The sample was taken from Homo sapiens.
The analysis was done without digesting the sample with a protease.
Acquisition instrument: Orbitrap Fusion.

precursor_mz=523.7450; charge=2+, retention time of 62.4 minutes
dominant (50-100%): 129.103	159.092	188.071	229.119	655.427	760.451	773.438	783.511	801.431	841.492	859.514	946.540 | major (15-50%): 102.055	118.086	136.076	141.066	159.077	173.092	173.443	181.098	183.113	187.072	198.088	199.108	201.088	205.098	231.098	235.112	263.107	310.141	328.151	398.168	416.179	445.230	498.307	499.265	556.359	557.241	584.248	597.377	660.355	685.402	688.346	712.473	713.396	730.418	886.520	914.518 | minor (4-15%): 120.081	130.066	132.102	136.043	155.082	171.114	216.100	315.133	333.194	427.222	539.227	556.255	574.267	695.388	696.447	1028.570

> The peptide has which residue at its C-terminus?
Residue: valine (V).

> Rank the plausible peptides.
AENTWPTEV - 0.99

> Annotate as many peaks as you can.
102.055 → immonium E
118.086 → y1
159.092 → immonium W
173.092 → a2
201.088 → b2
229.119 → y2-H2O
315.133 → b3
398.168 → b4-H2O
416.179 → b4
427.222 → y4-H2O
445.230 → y4
584.248 → b5-H2O
Probably co-isolated: GEVGRITKW, 2+, precursor 523.29. Ions: b2 187.072, y1 205.098, y2 333.194, b5 499.265, b7 713.396, y6 760.451, b8 841.492, y7 859.514